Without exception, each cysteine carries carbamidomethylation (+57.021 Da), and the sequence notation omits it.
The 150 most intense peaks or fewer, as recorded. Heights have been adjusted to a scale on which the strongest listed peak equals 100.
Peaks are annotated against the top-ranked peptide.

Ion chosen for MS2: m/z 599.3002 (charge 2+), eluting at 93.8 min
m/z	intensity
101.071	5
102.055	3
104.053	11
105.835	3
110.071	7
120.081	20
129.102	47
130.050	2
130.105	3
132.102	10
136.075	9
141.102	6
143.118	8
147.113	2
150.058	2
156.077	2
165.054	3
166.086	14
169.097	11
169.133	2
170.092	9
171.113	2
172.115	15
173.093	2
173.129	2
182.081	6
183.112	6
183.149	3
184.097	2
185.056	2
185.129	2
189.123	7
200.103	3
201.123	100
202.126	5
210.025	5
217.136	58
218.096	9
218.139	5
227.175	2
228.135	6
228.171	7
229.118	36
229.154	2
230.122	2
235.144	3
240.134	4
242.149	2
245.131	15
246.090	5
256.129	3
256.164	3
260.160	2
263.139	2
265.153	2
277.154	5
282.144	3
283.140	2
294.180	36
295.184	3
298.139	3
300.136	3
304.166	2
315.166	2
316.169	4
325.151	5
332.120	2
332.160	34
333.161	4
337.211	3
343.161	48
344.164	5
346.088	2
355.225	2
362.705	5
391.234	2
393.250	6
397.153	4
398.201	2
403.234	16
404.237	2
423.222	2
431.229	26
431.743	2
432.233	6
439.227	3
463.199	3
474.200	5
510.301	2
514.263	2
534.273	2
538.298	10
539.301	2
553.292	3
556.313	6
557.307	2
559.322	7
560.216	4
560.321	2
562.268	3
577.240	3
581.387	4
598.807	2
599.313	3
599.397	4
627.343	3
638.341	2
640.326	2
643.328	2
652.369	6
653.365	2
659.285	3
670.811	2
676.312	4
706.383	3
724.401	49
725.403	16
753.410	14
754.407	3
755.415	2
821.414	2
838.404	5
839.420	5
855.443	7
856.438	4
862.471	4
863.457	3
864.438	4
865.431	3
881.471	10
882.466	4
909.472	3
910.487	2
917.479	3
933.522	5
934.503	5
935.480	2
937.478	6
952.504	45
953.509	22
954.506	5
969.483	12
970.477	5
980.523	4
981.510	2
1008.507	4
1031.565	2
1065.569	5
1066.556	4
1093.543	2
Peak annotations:
- 104.053: imm. M
- 120.081: imm. F
- 136.075: imm. Y
- 141.102: int. PA-28
- 166.086: y1
- 169.097: int. PA
- 201.123: a2
- 202.126: a2 13C
- 218.096: int. NM-28
- 228.135: int. LN
- 228.171: int. VK
- 229.118: b2
- 230.122: b2 13C
- 235.144: int. YV-28
- 246.090: int. NM
- 263.139: int. YV
- 277.154: y2-17
- 294.180: y2
- 295.184: y2 13C
- 300.136: int. MPA
- 315.166: a3
- 325.151: b3-18
- 332.160: int. PAY
- 333.161: int. PAY 13C
- 343.161: b3
- 344.164: b3 13C
- 362.705: y6^2
- 391.234: int. YVK
- 393.250: y3
- 431.229: int. PAYV
- 432.233: int. PAYV 13C
- 463.199: int. MPAY
- 474.200: b4
- 538.298: y4-18
- 539.301: y4-18 13C
- 556.313: y4
- 559.322: int. PAYVK
- 560.321: int. PAYVK 13C
- 627.343: y5
- 724.401: y6
- 725.403: y6 13C
- 855.443: y7
- 856.438: y7 13C
- 969.483: y8
Sequence: DLNMPAYVKF (0.99)
Precursor mass error: -3.4 ppm | Stretches of unproven order: D1-L2

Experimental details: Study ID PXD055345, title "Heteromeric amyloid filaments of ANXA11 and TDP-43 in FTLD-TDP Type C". Species of origin: Homo sapiens. Experimental condition: material: prefrontal cortex, sarkosyl-insoluble filament extract; clinical group: FTLD-TDP type C; extract: sarkosyl-insoluble, chymotrypsin digest; fraction: 1. Digestion enzyme: chymotrypsin. Measured on Q Exactive Plus (HCD).